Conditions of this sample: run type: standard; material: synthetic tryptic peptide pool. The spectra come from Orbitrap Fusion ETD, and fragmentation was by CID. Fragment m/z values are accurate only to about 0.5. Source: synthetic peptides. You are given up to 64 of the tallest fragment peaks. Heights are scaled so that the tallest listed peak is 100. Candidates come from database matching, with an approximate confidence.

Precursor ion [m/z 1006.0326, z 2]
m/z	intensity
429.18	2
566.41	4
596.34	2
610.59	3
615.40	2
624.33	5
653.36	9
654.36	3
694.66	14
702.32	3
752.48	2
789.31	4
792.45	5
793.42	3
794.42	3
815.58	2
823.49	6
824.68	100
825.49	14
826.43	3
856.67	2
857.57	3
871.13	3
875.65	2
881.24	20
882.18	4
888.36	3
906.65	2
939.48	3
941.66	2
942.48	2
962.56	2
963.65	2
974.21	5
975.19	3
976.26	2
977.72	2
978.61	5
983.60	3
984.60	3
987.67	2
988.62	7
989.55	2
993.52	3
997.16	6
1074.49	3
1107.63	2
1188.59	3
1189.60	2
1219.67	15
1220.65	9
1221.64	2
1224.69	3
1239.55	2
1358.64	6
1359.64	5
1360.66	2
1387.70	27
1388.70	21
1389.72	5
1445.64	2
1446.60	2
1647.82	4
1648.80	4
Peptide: SYLPYPAPEGIAVSPLSLH, 0.99
PTMs: none | Bond coverage: 10 of 18 | Cleavage: one end was not made by the enzyme | Residues the ladder does not order: P4-Y5, P6-A7, P8-E9, G10-I11, P15-H19
Fragment matches:
566.41,y5
596.34,a5
610.59,y12++
624.33,b5
653.36,y6
654.36,y6 13C
694.66,y14++
752.48,y7
792.45,b7
793.42,b7 13C
823.49,y8
824.68,y16++
881.24,y17++
962.56,y18++
993.52,y10
997.16,p-H2O++
1188.59,b11
1189.60,b11 13C
1219.67,y12
1220.65,y12 13C
1358.64,b13
1359.64,b13 13C
1387.70,y14
1388.70,y14 13C
1445.64,b14
1446.60,b14 13C
1647.82,y16
1648.80,y16 13C